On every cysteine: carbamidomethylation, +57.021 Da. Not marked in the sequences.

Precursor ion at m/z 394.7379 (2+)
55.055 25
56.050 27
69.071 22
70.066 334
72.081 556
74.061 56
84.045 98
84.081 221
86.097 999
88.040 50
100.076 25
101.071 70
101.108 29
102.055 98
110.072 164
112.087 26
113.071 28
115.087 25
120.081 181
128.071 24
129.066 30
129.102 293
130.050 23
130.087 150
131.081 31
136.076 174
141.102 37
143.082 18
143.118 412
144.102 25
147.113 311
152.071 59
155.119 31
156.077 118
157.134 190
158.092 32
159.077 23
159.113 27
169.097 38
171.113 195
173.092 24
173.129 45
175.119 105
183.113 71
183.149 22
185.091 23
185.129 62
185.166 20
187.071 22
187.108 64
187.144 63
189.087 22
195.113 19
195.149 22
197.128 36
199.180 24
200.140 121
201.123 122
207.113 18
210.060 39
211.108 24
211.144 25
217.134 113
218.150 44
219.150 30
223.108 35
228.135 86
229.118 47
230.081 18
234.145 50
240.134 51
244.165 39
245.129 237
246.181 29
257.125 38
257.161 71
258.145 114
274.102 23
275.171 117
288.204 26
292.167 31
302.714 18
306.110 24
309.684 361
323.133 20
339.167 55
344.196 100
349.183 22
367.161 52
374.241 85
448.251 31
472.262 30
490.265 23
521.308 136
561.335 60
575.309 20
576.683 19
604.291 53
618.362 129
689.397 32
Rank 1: VAPFVQK
Posterior probability: 0.99
Modified residues: none; Explained intensity: 46%; Backbone bonds with an ion: 6 of 6; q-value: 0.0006; Observed mass: 787.461 Da
Matched peaks: 147.11 [y1 +K]; 275.17 [y2 +Q]; 374.24 [y3 +V]; 521.31 [y4 +F]; 618.36 [y5 +P]; 309.68 [y5++]; 689.40 [y6 +A]; 171.11 [b2 +VA]; 129.10 [y1-H2O]; 130.09 [y1-NH3]; 257.16 [y2-H2O]; 258.15 [y2-NH3]; 143.12 [a2]; 344.20 [internal PFV]; 70.07 [imm P]; 72.08 [imm V]; 84.05 [imm Q-NH3]; 84.08 [imm K-NH3]; 101.07 [imm Q]; 101.11 [imm K]; 120.08 [imm F]

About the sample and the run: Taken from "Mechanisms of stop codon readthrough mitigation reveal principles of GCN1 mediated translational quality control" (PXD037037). The study's record names Caenorhabditis elegans and Homo sapiens. The peptides come from proteins digested with trypsin. Precursors were fragmented using HCD; instrument: Q Exactive HF.